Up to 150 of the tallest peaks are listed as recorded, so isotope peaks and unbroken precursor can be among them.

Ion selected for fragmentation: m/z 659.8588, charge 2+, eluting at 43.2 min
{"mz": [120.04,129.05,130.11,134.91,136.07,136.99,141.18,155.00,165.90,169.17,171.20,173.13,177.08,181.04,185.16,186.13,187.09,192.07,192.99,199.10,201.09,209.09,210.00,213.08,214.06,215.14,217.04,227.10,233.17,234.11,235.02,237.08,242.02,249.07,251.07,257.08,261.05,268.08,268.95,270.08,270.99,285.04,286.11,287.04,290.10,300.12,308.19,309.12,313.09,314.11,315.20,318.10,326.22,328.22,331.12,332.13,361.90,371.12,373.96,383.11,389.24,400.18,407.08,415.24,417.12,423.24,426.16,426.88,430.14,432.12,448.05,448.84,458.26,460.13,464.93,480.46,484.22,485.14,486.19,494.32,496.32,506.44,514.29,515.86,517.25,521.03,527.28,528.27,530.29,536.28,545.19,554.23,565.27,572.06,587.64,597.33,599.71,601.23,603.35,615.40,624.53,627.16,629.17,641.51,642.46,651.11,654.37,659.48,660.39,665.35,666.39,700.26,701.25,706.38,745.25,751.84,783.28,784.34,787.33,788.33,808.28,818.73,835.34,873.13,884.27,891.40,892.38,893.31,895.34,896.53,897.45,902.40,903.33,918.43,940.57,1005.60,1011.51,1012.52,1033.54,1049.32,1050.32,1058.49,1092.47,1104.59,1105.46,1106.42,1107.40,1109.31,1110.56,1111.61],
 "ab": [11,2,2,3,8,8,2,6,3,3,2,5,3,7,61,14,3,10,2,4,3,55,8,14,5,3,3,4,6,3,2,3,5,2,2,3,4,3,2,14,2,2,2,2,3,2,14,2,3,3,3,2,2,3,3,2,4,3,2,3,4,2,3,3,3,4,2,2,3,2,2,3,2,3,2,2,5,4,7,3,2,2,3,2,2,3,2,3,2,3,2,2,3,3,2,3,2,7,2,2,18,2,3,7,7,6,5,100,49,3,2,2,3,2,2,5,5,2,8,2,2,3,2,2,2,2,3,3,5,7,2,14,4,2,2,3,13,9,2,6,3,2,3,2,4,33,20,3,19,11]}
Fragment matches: [(155.00, "y1 +K[Label:13C(6)15N(2)]"), (270.08, "y2 +D"), (484.22, "y4 +TL"), (597.33, "y5 +L"), (654.37, "y6 +G"), (783.28, "y7 +E"), (896.53, "y8 +L"), (1011.51, "y9 +D"), (1110.56, "y10 +V"), (624.53, "y11++ +H"), (209.09, "b2 +AH"), (308.19, "b3 +V"), (423.24, "b4 +D"), (536.28, "b5 +L"), (665.35, "b6 +E"), (835.34, "b8 +GL"), (192.07, "b2-NH3"), (290.10, "b3-H2O"), (918.43, "b9-H2O"), (181.04, "a2"), (651.11, "precursor-H2O++"), (784.34, "y7 isotope"), (897.45, "y8 isotope"), (1012.52, "y9 isotope"), (1111.61, "y10 isotope")]
Leading candidate: AHVDLEGLTLDK[Label:13C(6)15N(2)]
Confidence in the match: 0.98
Modifications: a heavy SILAC label on K12
Formula: C51[13C]6H95N13[15N]2O20
Monoisotopic mass: 1317.7020 Da
Explained intensity: 25%
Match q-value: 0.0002
Protein match: Argininosuccinate synthase (ARG1, P22768)
Species: Saccharomyces cerevisiae
Neutral mass: 1317.703 Da
Stretches of unproven order: T9-L10

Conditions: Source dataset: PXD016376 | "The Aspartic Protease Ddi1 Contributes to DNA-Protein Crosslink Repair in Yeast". This sample is of Saccharomyces cerevisiae origin. Recorded for this sample: material: chromatin fraction. Cleaved with trypsin. Which instrument and fragmentation? Orbitrap Fusion and HCD. The fragment scans are low resolution (about ±0.5 m/z).